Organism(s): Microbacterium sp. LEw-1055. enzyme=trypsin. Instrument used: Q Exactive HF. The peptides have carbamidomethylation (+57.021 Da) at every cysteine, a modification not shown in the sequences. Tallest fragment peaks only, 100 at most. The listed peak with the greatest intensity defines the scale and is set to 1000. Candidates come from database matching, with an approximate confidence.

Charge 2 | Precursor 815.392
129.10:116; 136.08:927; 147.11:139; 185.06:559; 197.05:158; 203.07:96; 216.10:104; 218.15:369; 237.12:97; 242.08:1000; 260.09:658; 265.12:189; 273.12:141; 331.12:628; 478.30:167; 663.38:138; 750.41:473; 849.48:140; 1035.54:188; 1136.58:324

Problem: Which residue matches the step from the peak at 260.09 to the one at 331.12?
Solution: A residue mass of 71.04, that of alanine (A), matches the observed gap of 71.03.

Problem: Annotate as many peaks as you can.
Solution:
* 242.08 = b3-H2O
* 136.08 = imm. Y
* 260.09 = b3
* 331.12 = b4
* 185.06 = b2-H2O
* 750.41 = y7
* 218.15 = y2
* 1136.58 = y11
* 265.12 = internal YT
* 1035.54 = y10
* 478.30 = y4
* 273.12 = internal SGQ
* 849.48 = y8
* 147.11 = y1
* 663.38 = y6
* 129.10 = y1-H2O
* 216.10 = internal SGA
* 237.12 = internal YT-CO
* 203.07 = b2

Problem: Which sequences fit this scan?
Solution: DSGAYTGEVSGQFLAK 99%